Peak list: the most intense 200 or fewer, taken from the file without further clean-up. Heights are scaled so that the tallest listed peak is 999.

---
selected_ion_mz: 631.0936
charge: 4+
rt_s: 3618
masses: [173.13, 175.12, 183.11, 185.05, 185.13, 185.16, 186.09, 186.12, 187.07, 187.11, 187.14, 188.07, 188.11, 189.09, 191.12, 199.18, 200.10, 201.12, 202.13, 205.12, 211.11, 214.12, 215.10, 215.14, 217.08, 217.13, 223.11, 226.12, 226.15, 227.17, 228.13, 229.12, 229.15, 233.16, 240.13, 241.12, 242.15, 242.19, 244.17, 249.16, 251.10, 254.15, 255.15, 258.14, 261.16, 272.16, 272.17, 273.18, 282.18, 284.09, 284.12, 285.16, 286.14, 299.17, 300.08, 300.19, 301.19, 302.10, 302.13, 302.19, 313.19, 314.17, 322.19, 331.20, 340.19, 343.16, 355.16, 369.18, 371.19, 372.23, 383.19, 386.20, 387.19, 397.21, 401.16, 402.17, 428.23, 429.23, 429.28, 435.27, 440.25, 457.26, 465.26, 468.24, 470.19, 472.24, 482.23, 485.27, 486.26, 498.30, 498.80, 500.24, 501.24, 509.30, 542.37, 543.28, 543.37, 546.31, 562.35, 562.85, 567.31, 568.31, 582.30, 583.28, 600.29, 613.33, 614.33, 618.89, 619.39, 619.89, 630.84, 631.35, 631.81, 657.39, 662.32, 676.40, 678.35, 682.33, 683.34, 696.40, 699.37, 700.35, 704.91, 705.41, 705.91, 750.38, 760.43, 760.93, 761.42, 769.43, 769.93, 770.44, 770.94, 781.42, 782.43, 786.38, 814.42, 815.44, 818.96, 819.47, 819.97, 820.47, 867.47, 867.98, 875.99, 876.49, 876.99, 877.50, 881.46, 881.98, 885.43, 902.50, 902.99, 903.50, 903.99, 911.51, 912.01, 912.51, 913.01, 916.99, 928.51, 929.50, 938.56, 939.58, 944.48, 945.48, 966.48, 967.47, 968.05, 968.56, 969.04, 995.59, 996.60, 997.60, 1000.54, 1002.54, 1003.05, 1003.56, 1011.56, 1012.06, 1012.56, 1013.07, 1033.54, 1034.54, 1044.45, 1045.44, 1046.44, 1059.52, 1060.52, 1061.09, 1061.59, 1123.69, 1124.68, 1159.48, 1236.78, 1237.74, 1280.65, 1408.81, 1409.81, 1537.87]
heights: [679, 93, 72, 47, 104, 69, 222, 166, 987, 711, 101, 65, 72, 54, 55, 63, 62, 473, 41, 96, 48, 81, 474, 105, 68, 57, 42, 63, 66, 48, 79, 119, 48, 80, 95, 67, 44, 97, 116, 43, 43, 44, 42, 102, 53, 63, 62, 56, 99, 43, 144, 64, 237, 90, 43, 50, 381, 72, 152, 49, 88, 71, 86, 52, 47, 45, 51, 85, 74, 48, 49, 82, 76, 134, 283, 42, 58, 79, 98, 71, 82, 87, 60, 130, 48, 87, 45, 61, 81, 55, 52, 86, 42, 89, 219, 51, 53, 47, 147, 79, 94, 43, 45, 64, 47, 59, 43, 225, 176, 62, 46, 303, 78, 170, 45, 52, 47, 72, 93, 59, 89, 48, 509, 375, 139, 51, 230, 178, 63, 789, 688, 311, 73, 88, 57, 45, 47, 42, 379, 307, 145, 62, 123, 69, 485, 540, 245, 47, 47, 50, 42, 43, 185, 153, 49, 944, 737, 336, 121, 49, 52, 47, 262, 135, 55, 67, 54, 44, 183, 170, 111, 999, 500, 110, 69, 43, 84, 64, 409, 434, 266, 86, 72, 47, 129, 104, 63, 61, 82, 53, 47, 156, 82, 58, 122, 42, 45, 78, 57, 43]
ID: GEVDVSLANVEGDLKGPALDIKGPK
Certainty: high
Calculated monoisotopic mass: 2520.3435 Da
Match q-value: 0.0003
Protein match: Neuroblast differentiation-associated protein AHNAK (AHNAK, Q09666)
Taxon: Homo sapiens
Precursor neutral mass: 2520.345 Da
Order not shown by the fragments: G1-E2, P17-L19, P24-K25
Identified fragments:
- y10, 995.59
- b2, 187.07
- y18++, 911.51
- y15++, 769.43
- y18++ isotope, 912.01
- int(VS), 187.11
- y15++ isotope, 769.93
- int(SL-CO), 173.13
- y17++ isotope, 876.49
- y14++, 704.91
- y10 isotope, 996.60
- y17++, 875.99
- int(VD), 215.10
- int(SL), 201.12
- y20++ isotope, 1012.06
- y20++, 1011.56
- y3, 301.19
- y16++, 818.96
- y14++ isotope, 705.41
- y18++ 2nd isotope, 912.51
- y15++ 2nd isotope, 770.44
- y16++ isotope, 819.47
- b4, 401.16
- y20++ 2nd isotope, 1012.56
- y9, 938.56
- y17++ 2nd isotope, 876.99
- b3, 286.14
- y15-H2O++, 760.43
- y12++, 618.89
- int(AN), 186.09
- y5, 542.37
- y18-NH3++, 902.99
- y19++, 968.05
- y15-H2O++ isotope, 760.93
- y12++ isotope, 619.39
- y19++ isotope, 968.56
- y6, 657.39
- int(KG), 186.12
- y11, 1123.69
- y18-NH3++ isotope, 903.50
- int(DVS), 302.13
- y11++, 562.35
- y16++ 2nd isotope, 819.97
- int(DVS-H2O), 284.12
- y14++ 2nd isotope, 705.91
- int(PALD), 397.21
- y17-NH3++, 867.47
- y12, 1236.78
- y18++ 3rd isotope, 913.01
- int(EV), 229.12
- y2, 244.17
- y10 2nd isotope, 997.60
- int(LA), 185.13
- a3, 258.14
- int(PAL), 282.18
- y4, 429.28
- int(LK), 242.19
- int(LAN), 299.17
- a5, 472.24
- b5, 500.24
- y20++ 3rd isotope, 1013.07
- y20-NH3++, 1003.05
- y11 isotope, 1124.68
- int(SLAN), 386.20
- int(NV), 214.12
- y11++ isotope, 562.85
- y14, 1408.81
- y15++ 3rd isotope, 770.94
- b7-H2O, 682.33
- int(SL-H2O), 183.11
- int(EGD), 302.10
- int(VS) isotope, 188.11
- int(VDV), 314.17
- y17-NH3++ isotope, 867.98
- y2-H2O, 226.15
- b2 isotope, 188.07
- y20-NH3++ isotope, 1003.56
- int(ANV), 285.16
- int(SLA), 272.16
- int(GPA), 226.12
- y16++ 3rd isotope, 820.47
- y12++ 2nd isotope, 619.89
- y14-NH3++, 696.40
- y14 isotope, 1409.81
- y10++, 498.30
- b10-H2O, 966.48
- y21++, 1061.09
- y5 isotope, 543.37
- y13++, 676.40
- y10++ isotope, 498.80
- int(VSL), 300.19
- y3 isotope, 302.19
- b7, 700.35
- int(EV-H2O), 211.11
- y17++ 3rd isotope, 877.50
- y21++ isotope, 1061.59
- y16+++, 546.31
- b5-H2O, 482.23
- int(NVE), 343.16
- int(SLA-H2O), 254.15
- b10-NH3, 967.47
- int(EGD-H2O), 284.09
- y15, 1537.87
- y18-H2O++, 902.50
- b9, 885.43
- b5 isotope, 501.24
- b4 isotope, 402.17
- int(SL) isotope, 202.13

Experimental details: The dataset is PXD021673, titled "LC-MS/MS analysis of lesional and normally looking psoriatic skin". Taxonomy: Homo sapiens. The sample: material: healthy skin; clinical group: healthy volunteer. Enzyme used for proteolysis: trypsin. Measured on Q Exactive (HCD).